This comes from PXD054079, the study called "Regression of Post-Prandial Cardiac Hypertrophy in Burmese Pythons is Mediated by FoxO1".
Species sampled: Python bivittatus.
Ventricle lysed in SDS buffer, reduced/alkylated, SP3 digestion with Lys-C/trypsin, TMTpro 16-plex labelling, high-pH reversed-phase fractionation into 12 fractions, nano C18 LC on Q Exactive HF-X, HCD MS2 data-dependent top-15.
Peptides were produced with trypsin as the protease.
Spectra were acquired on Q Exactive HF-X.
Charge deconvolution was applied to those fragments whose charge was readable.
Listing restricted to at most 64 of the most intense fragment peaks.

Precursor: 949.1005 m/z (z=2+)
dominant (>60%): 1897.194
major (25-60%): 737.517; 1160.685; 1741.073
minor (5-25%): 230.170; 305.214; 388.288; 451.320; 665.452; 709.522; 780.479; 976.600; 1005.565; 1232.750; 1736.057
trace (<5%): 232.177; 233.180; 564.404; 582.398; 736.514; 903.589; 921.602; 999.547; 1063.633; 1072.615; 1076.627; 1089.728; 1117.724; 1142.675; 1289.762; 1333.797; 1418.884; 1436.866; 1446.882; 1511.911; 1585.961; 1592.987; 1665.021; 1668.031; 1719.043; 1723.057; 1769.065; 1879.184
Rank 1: [TMTpro]-K[TMTpro]PSPVDTLK[TMTpro] - 0.99
Modifications: a TMTpro tag on the N-terminus, a TMTpro tag on K1 and a TMTpro tag on K9
Molecular formula: C68[13C]21H152N14[15N]6O23
Calculated mass: 1896.1866 Da
Cleavages seen: 7 of 8
Order taken from the database: P4-V5
Fragment matches:
451.320 y1+
564.404 y2+
665.452 y3+
780.479 y4+
976.600 y6+
1063.633 y7+
1160.685 y8+
737.517 b1+
921.602 b3+
1117.724 b5+
1232.750 b6+
1333.797 b7+
1446.882 b8+
1142.675 y8-H2O+
903.589 b3-H2O+
709.522 a1+
1089.728 a5+
1418.884 a8+
1897.194 p+
305.214 cleaved tag